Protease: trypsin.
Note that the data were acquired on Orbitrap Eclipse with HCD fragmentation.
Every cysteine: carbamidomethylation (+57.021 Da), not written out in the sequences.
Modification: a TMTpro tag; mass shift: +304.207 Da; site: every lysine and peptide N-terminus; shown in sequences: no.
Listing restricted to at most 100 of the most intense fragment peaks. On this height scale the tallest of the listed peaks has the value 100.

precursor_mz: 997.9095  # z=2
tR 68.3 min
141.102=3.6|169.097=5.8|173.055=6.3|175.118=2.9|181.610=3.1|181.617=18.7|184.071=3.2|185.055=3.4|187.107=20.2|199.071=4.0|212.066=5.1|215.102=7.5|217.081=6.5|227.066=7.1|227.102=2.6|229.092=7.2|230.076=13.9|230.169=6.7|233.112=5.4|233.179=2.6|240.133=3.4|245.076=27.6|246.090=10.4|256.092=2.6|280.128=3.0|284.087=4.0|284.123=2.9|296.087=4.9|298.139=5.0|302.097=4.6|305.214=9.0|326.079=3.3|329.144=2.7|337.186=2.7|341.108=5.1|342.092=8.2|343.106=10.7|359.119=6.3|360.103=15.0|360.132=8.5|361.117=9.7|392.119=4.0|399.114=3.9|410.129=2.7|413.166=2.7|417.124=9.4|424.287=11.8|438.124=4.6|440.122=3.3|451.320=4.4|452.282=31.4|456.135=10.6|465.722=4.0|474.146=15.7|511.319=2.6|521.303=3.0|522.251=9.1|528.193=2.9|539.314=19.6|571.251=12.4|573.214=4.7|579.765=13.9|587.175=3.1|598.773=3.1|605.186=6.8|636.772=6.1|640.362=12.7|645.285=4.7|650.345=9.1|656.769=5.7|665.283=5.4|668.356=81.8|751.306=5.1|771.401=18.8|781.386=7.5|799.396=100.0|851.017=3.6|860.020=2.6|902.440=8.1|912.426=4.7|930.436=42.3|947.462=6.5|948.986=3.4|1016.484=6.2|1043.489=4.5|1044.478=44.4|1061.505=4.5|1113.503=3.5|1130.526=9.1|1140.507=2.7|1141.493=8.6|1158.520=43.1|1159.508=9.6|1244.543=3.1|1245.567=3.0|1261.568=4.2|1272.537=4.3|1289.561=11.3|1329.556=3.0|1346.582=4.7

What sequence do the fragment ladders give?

In neutral form, the 2+ precursor at m/z 997.9095 has a mass of 1993.804 Da.

The b-ion series, read from the N-terminus, with a start of 1.007 (one proton):
b1 452.282: +451.275 = F with the terminal +304.21
b2 539.314: +87.032 = S
b3 668.356: +129.042 = E
b4 799.396: +131.040 = M
b5 930.436: +131.040 = M
b6 1044.478: +114.042 = N
b7 1158.520: +114.042 = N
b8 1289.561: +131.041 = M
b9 1346.582: +57.021 = G
Remainder from the last b ion to MH+ minus water: 630.22 = a stretch of undetermined residues

Combined: FSEMMNNMG[630.22 Da]. These steps give only the mass of each gap.

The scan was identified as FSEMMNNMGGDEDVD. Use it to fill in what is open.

The gap of 630.22 is GDEDVD, calculated 630.213.
Total: 1993.803 Da calculated, 1993.804 Da from the precursor.

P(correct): 99%
Peaks accounted for: 173.055 is int. GD | 199.071 is int. SE-H2O | 215.102 is y2-H2O | 217.081 is int. SE | 227.066 is int. DE-H2O | 229.092 is int. NN | 230.076 is int. GGD | 233.112 is y2 | 245.076 is int. DE | 246.090 is int. MN | 284.087 is int. GDE-H2O | 302.097 is int. GDE | 305.214 is whole tag | 342.092 is int. DED-H2O | 359.119 is int. GGDE | 360.103 is int. DED | 360.132 is int. MNN | 361.117 is int. MGGD | 417.124 is int. GDED | 424.287 is a1 | 452.282 is b1 | 511.319 is a2 | 521.303 is b2-H2O | 539.314 is b2 | 640.362 is a3 | 650.345 is b3-H2O | 668.356 is b3 | 771.401 is a4 | 781.386 is b4-H2O | 799.396 is b4 | 902.440 is a5 | 912.426 is b5-H2O | 930.436 is b5 | 1016.484 is a6 | 1044.478 is b6 | 1130.526 is a7 | 1140.507 is b7-H2O | 1141.493 is b7-NH3 | 1158.520 is b7 | 1261.568 is a8 | 1272.537 is b8-NH3 | 1289.561 is b8 | 1329.556 is b9-NH3 | 1346.582 is b9